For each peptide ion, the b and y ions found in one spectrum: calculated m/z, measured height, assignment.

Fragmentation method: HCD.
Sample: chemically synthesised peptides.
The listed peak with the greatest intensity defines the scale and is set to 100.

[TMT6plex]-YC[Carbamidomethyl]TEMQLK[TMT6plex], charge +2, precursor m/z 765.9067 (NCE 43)
'376.276': 100 y1;
'393.234': 69 b1;
'489.360': 44 y2;
'553.264': 47 b2;
'617.418': 20 y3;
'654.312': 29 b3;
'748.459': 17 y4;
'783.354': 79 b4;
'914.395': 29 b5;
'1042.453': 20 b6

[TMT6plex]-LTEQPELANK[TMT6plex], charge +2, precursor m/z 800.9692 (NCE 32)
'343.254': 42 b1;
'376.276': 28 y1;
'444.302': 23 b2;
'450.771': 2 y6(2+);
'490.319': 27 y2;
'561.356': 29 y3;
'573.345': 52 b3;
'674.440': 25 y4;
'701.403': 75 b4;
'798.456': 3 b5;
'803.482': 6 y5;
'900.535': 100 y6;
'927.498': 22 b6;
'1028.594': 16 y7;
'1040.583': 18 b7;
'1111.620': 14 b8;
'1157.636': 12 y8;
'1225.663': 9 b9;
'1258.684': 27 y9

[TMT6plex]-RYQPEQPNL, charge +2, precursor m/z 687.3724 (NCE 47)
'132.102': 7 y1;
'246.145': 40 y2;
'343.198': 26 y3;
'386.271': 61 b1;
'387.727': 39 b4(2+);
'452.248': 100 b5(2+);
'516.277': 40 b6(2+);
'549.335': 79 b2;
'564.804': 5 b7(2+);
'677.393': 44 b3;
'774.446': 9 b4;
'903.489': 88 b5;
'1031.547': 19 b6

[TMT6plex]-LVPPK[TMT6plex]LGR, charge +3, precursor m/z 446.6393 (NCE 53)
'175.119': 37 y1;
'232.140': 13 y2;
'343.254': 100 b1;
'345.224': 10 y3;
'400.271': 6 y5(2+);
'442.323': 56 b2;
'448.798': 6 y6(2+);
'799.535': 5 y5;
'896.588': 4 y6

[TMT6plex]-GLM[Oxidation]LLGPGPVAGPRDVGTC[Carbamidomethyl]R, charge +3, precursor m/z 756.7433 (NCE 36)
'175.119': 49 y1;
'287.192': 27 b1;
'335.150': 6 y2;
'400.276': 36 b2;
'436.197': 2 y3;
'480.738': 7 y8(2+);
'493.219': 12 y4;
'509.248': 10 y9(2+);
'544.767': 6 y10(2+);
'547.311': 22 b3;
'592.287': 100 y5;
'594.301': 3 y11(2+);
'642.828': 9 y12(2+);
'660.395': 33 b4;
'671.338': 3 y13(2+);
'707.314': 10 y6;
'719.865': 35 y14(2+);
'748.375': 71 y15(2+);
'773.479': 29 b5;
'804.917': 45 y16(2+);
'830.501': 40 b6;
'838.971': 26 b15(2+);
'861.459': 34 y17(2+);
'934.977': 5 y18(2+);
'984.575': 19 b8;
'1047.556': 9 b19(2+)

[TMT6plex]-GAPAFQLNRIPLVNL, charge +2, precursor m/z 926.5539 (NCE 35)
'246.145': 11 y2;
'287.192': 43 b1;
'345.213': 5 y3;
'358.229': 95 b2;
'455.282': 5 b3;
'526.319': 31 b4;
'555.350': 23 y5;
'592.841': 65 b9(2+);
'649.383': 26 b10(2+);
'668.434': 3 y6;
'673.387': 23 b5;
'697.909': 12 b11(2+);
'754.451': 52 b12(2+);
'801.446': 35 b6;
'803.985': 53 b13(2+);
'824.535': 7 y7;
'861.007': 38 b14(2+);
'914.530': 17 b7;
'938.578': 12 y8;
'1028.573': 11 b8;
'1051.662': 12 y9;
'1179.721': 15 y10;
'1184.674': 12 b9;
'1297.758': 12 b10;
'1326.789': 19 y11;
'1397.826': 10 y12;
'1494.879': 100 y13;
'1507.895': 4 b12;
'1565.916': 14 y14;
'1606.963': 3 b13